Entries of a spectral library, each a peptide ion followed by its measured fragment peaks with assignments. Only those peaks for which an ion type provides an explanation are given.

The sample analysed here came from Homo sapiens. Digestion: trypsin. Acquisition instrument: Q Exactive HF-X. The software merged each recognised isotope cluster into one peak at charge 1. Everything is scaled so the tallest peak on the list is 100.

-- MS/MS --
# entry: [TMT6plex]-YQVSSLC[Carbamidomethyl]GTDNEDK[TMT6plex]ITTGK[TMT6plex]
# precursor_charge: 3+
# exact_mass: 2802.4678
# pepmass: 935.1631
230.171 69 [whole tag];
365.240 10 [a1];
376.277 16 [y1];
393.234 20 [b1];
433.298 11 [y2];
493.299 6 [a2];
521.293 30 [b2];
534.346 8 [y3];
592.368 5 [a3];
620.362 14 [b3];
635.394 19 [y4];
707.395 9 [b4];
748.478 8 [y5];
776.417 3 [b5-H2O];
794.427 9 [b5];
889.501 3 [b6-H2O];
907.512 6 [b6];
1067.544 4 [b7];
1105.737 45 [y6];
1220.765 8 [y7];
1340.637 8 [b10];
1463.851 25 [y9];
1578.881 3 [y10];
1698.753 8 [b13];
1736.949 6 [y12];
1896.980 6 [y13];
2028.011 4 [a14];
2056.014 7 [b14];
2097.094 4 [y15];
2141.102 3 [a15];
2169.098 4 [b15];
2184.128 9 [y16];
2283.200 4 [y17];
2411.256 3 [y18];
2803.483 100 [parent]
Certainty: 99%

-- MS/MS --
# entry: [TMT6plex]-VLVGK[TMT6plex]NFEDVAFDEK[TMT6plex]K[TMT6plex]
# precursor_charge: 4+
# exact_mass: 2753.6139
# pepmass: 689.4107
102.055 4 [Imm-E];
120.081 11 [Imm-F];
230.171 75 [whole tag];
301.245 11 [a1];
329.240 18 [b1];
376.277 18 [y1];
442.324 17 [b2];
541.393 7 [b3];
733.536 7 [y2];
862.579 28 [y3];
955.673 3 [b5];
977.607 5 [y4];
1069.717 5 [b6];
1124.676 6 [y5];
1177.697 3 [y6-H2O];
1195.714 8 [y6];
1294.782 13 [y7];
1345.831 5 [b8];
1409.810 5 [y8];
1460.856 28 [b9];
1559.927 6 [b10];
1630.962 7 [b11];
1893.064 9 [b13];
2214.247 7 [y13];
2313.317 4 [y14];
2426.399 8 [y15];
2754.629 100 [parent]
Certainty: 99%